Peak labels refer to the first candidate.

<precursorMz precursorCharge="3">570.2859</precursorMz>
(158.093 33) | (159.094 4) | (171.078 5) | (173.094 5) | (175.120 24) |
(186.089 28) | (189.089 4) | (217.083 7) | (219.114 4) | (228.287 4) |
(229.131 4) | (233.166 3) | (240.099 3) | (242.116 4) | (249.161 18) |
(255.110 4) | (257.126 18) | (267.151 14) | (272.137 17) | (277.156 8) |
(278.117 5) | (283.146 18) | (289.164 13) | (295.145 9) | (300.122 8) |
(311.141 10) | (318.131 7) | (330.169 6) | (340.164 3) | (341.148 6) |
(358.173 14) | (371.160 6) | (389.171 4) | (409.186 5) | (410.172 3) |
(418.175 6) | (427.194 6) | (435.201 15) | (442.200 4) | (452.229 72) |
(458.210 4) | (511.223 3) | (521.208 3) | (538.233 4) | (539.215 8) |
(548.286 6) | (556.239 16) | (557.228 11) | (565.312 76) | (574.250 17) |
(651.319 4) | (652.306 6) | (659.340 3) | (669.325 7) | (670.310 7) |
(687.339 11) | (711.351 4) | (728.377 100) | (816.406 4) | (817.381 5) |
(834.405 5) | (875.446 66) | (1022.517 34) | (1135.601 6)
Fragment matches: 175.120 (y1 +R), 289.164 (y2 +N), 452.229 (y3 +Y), 565.312 (y4 +I), 728.377 (y5 +Y), 875.446 (y6 +F), 1022.517 (y7 +F), 1135.601 (y8 +I), 186.089 (b2 +NA), 257.126 (b3 +A), 358.173 (b4 +T), 574.250 (b6 +SE), 687.339 (b7 +I), 834.405 (b8 +F), 272.137 (y2-NH3), 435.201 (y3-NH3), 548.286 (y4-NH3), 711.351 (y5-NH3), 240.099 (b3-NH3), 340.164 (b4-H2O), 341.148 (b4-NH3), 427.194 (b5-H2O), 556.239 (b6-H2O), 557.228 (b6-NH3), 669.325 (b7-H2O), 670.310 (b7-NH3), 817.381 (b8-NH3), 158.093 (a2), 229.131 (a3), 659.340 (a7), 171.078 (internal TS-H2O), 173.094 (internal AT), 189.089 (internal TS), 217.083 (internal SE), 249.161 (internal YI-CO), 267.151 (internal FF-CO), 277.156 (internal YI), 278.117 (internal YN), 283.146 (internal FY-CO), 295.145 (internal FF), 300.122 (internal TSE-H2O), 311.141 (internal FY), 318.131 (internal TSE), 330.169 (internal SEI), 389.171 (internal ATSE), 458.210 (internal FFY)
Top hit: NAATSEIFFYIYNR (prob. 0.99)
Formula: C80H113N19O23; Calculated monoisotopic mass: 1707.8257 Da; Bond coverage: 11 of 13; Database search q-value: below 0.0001; Species: Bombyx mori; Precursor neutral mass: 1707.836 Da; Order taken from the database: N1-A2, S5-E6

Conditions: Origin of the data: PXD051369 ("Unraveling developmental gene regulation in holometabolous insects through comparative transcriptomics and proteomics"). In terms of species, the sample is from Bombyx mori. Conditions of this sample: material: whole animal; time: egg, freshly laid (white); stage: egg. Peptides were produced with trypsin as the protease. Setup: Orbitrap Exploris 480, HCD.